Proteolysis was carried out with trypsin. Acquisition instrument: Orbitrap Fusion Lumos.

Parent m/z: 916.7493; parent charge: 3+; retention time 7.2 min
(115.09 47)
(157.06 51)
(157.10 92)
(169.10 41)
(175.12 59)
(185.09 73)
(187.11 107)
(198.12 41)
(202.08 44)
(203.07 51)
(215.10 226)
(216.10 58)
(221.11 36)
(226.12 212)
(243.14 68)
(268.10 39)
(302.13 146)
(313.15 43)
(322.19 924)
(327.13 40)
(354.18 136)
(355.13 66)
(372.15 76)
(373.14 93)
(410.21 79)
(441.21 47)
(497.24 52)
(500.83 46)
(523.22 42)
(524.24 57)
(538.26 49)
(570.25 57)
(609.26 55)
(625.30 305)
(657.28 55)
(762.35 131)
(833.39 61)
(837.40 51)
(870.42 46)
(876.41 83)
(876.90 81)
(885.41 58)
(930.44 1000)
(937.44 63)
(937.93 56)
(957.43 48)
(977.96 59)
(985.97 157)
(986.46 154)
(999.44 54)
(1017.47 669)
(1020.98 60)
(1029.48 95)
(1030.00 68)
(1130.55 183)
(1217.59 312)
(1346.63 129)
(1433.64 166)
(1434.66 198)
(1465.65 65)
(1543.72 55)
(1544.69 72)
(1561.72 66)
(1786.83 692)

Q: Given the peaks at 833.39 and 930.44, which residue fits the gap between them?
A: With a residue mass of 97.05, proline (P) matches the gap of 97.05.

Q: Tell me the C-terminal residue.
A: Arginine, written R.

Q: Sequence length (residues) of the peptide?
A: Its length is 26 residues.

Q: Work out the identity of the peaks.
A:
ion	m/z
y1	175.12
y2	322.19
y4	524.24
y5	625.30
y5++	313.15
y6	762.35
y7	833.39
y8	930.44
y9	1017.47
y10	1130.55
y11	1217.59
y12	1346.63
y14	1561.72
y16	1786.83
y17++	937.44
y18++	985.97
y19++	1029.48
b2	215.10
b3	302.13
y14-H2O	1543.72
y14-NH3	1544.69
y16-NH3++	885.41
a2	187.11
SP-CO internal	157.10
PA internal	169.10
SP internal	185.09
PQ-CO internal	198.12
NS internal	202.08
DS internal	203.07
TN internal	216.10
PQ internal	226.12
PQQ internal	354.18
PSPQ internal	410.21
PSPQQ internal	538.26
PQQSE internal	570.25
PAHTSD internal	609.26
PQQSES internal	657.28

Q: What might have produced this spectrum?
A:
1. VDSSTNSSPSPQQSESLSPAHTSDFR (confident)

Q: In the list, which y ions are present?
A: y1, y2, y4, y5, y6, y7, y8, y9, y10, y11, y12, y14, y16, y17, y18 and y19.

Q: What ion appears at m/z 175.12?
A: m/z 175.12 is y1: the last residue (R), charge 1+.

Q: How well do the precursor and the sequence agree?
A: The theoretical m/z is 916.7496, which gives an error of -0.4 ppm.